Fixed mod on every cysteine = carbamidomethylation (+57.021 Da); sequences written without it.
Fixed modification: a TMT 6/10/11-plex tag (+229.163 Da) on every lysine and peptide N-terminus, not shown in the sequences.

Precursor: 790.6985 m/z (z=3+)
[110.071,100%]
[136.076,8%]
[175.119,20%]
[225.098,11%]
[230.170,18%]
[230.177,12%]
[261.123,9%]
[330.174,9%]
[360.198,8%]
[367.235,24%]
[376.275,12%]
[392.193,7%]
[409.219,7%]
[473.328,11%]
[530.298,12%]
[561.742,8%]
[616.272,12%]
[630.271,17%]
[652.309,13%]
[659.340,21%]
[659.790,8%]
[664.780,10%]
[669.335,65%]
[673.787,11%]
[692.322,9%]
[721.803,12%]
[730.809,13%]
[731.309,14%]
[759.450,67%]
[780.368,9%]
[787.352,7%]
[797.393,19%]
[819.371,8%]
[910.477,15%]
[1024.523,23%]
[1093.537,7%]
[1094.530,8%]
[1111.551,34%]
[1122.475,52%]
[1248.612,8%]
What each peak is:
* 175.119 = y1
* 409.219 = y3
* 669.335 = y5
* 797.393 = y6
* 910.477 = y7
* 1024.523 = y8
* 1111.551 = y9
* 1248.612 = y10
* 367.235 = b1
* 530.298 = b2
* 659.340 = b3
* 330.174 = b3^2
* 819.371 = b4
* 1122.475 = b7
* 561.742 = b7^2
* 630.271 = b8^2
* 673.787 = b9^2
* 730.809 = b10^2
* 787.352 = b11^2
* 392.193 = y3-NH3
* 652.309 = y5-NH3
* 780.368 = y6-NH3
* 1093.537 = y9-H2O
* 1094.530 = y9-NH3
* 664.780 = b9-H2O^2
* 721.803 = b10-H2O^2
* 225.098 = internal HS
* 261.123 = internal PY
* 110.071 = immonium H
* 136.076 = immonium Y
* 230.170 = cleaved tag
* 731.309 = b10^2 iso1
Proposed peptide: HYECSTDHSNLQPYFSR
How sure: secure
Could also be: nothing close
Modifications: only the fixed ones
Theoretical neutral mass: 2369.0698 Da
Bonds covered: 12 of 16
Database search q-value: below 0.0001
Observed mass: 2369.074 Da
Order taken from the database: S5-D7, P13-Y14, F15-S16

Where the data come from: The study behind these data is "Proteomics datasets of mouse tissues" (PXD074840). Taxonomy: Mus musculus. The sample: strain: C57BL/6N; sex: male and female mixed in TMT set. Enzyme used for proteolysis: trypsin. Instrument: Orbitrap Exploris 240; fragmentation: HCD.